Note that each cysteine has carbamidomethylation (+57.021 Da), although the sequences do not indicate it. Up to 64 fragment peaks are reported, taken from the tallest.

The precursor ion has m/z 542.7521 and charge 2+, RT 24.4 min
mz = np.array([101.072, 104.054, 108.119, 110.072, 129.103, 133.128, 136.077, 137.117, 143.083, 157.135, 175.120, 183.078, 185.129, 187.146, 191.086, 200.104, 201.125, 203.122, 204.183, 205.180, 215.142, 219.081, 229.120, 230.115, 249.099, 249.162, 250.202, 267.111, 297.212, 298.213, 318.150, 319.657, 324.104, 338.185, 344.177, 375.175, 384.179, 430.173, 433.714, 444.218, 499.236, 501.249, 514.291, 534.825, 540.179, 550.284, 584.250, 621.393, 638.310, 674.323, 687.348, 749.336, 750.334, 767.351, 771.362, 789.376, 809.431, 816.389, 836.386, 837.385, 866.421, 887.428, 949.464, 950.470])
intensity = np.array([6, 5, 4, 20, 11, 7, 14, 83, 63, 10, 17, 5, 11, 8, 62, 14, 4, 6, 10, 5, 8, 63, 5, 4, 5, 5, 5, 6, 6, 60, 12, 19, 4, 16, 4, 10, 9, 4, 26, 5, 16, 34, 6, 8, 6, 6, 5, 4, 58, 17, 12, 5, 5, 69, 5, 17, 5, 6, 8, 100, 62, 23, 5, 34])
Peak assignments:
175.120,y1 +R
338.185,y2 +Y
501.249,y3 +Y
638.310,y4 +H
319.657,y4++
767.351,y5 +E
384.179,y5++
866.421,y6 +V
433.714,y6++
499.236,y7++ +M
219.081,b2 +SM
318.150,b3 +V
584.250,b5 +EH
749.336,y5-H2O
375.175,y5-H2O++
191.086,a2
201.125,int VE-CO
229.120,int VE
249.099,int EH-H2O
267.111,int EH
430.173,int EHY
104.054,imm M
110.072,imm H
136.077,imm Y
Top hit: SMVEHYYR
P(correct): 0.55
Not ruled out: SMVQ(deam)HYYR (prob. 0.35)

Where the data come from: The biological material was derived from Homo sapiens. The sample: extract: whole proteome; method: triplex SILAC (light/medium/heavy), basic reversed-phase fractionation, Q Exactive; silac mix: light DMSO, medium lenalidomide 1 uM, heavy lenalidomide 10 uM; fraction: 19. Cleavage enzyme: trypsin. The peptide ions were fragmented by HCD.